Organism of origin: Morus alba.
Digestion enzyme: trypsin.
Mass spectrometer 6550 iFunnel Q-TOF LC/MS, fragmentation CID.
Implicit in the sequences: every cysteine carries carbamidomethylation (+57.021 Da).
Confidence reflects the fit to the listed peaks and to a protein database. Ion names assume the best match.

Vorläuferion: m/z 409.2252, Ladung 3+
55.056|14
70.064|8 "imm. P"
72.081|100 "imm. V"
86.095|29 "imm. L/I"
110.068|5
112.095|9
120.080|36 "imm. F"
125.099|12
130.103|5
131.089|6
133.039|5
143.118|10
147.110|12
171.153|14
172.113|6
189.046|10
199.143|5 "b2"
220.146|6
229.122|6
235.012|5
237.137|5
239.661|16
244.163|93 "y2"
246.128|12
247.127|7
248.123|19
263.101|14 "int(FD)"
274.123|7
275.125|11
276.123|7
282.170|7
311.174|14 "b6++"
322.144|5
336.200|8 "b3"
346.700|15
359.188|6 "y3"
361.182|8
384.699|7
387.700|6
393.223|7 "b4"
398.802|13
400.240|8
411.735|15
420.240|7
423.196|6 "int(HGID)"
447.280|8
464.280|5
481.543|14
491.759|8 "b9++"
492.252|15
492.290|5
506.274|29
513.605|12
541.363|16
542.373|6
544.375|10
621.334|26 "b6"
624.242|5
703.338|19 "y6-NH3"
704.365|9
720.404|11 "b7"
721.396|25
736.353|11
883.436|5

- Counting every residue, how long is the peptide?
  It contains 11 residues.

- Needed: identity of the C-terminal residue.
  That is lysine (K).

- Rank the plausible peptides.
  VVHGIDVFDPK [near certain]

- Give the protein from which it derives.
  Sucrose synthase (L484_019552, W9S3U8, Morus notabilis), residues 508 to 518 (other genes whose proteins hold it: 2).